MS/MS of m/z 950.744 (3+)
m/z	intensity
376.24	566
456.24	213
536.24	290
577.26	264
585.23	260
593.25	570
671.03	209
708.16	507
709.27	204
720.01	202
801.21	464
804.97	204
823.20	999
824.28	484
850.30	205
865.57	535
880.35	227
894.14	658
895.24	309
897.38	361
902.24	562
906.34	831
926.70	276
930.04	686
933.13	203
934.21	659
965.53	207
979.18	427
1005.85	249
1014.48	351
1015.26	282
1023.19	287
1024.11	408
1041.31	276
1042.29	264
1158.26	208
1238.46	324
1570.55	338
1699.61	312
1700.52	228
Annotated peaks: 376.24 = y1; 456.24 = b2; 536.24 = y2; 585.23 = b3; 593.25 = y3; 671.03 = b11-98^2+; 708.16 = y4; 709.27 = y4 13C; 720.01 = b11^2+; 801.21 = b13-98^2+; 823.20 = y5; 824.28 = y5 13C; 850.30 = b13^2+; 865.57 = b14-98^2+; 894.14 = y6; 895.24 = y6 13C; 930.04 = b15-98^2+; 965.53 = b16-98^2+; 979.18 = b15^2+; 1005.85 = b16-18^2+ or b16-17^2+; 1014.48 = b16^2+; 1023.19 = y7; 1041.31 = b8; 1158.26 = b19^2+; 1238.46 = b20^2+
Interpretation: [+229.1629]-ILEGDNGLDS[+79.9663]DMEEEADDGC[+57.0215]K[+229.1629], 99%
Modified residues: a TMT 6/10/11-plex tag on the N-terminus, phosphorylation on S10, carbamidomethylation on C20 and a TMT 6/10/11-plex tag on K21; Molecular formula: C106[13C]8H183N26[15N]2O50PS2; Backbone bonds with an ion: 12 of 20; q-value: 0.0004; Protein match: Caspase activity and apoptosis inhibitor 1 (Caap1, Q8VDY9); Residues: 174-194

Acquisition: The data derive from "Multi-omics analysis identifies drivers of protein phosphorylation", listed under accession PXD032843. The biological material was derived from Mus musculus. Urea lysis, reduction/alkylation, Lys-C/trypsin digestion, TMT16plex (heart, kidney) or TMT11plex (liver) labelling with pooled reference channel, Fe-NTA phosphopeptide enrichment; nanoLC on Orbitrap Eclipse/Lumos, SPS-MS3, FAIMS. Sample conditions: strain: Collaborative Cross strains (mixed in multiplex); material: liver; treatment: fasted 6 hours; extract: Fe-NTA phosphopeptide enrichment; multiplexed samples: male and female mice of 58 Collaborative Cross strains plus pooled reference. The digesting enzyme was trypsin. How were the ions fragmented? By CID. Fragment masses are of low resolution, good to about 0.5 m/z.